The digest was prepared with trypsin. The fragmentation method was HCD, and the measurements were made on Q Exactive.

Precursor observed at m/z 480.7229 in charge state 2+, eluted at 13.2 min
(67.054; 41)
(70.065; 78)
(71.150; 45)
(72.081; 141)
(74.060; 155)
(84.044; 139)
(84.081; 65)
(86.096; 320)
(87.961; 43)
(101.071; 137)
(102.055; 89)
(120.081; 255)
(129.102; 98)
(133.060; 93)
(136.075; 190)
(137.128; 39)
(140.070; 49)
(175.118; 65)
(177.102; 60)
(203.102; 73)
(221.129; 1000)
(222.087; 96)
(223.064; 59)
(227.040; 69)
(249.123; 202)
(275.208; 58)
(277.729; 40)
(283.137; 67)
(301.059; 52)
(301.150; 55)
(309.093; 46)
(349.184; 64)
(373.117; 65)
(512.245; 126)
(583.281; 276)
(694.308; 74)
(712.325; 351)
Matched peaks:
a(1): 74.060
Imm-E-H2O: 84.044
Imm-E: 102.055
Imm-F: 120.081
Imm-Y: 136.075
y(1): 175.118
a(2): 221.129
b(2): 249.123
y(5)-H2O++: 283.137
y(3): 349.184
y(4): 512.245
y(5): 583.281
y(6)-H2O: 694.308
y(6): 712.325
Candidates, best first:
  TFEAYSSR 99%
Intensity explained: 63%
Backbone bonds with an ion: 5 of 7
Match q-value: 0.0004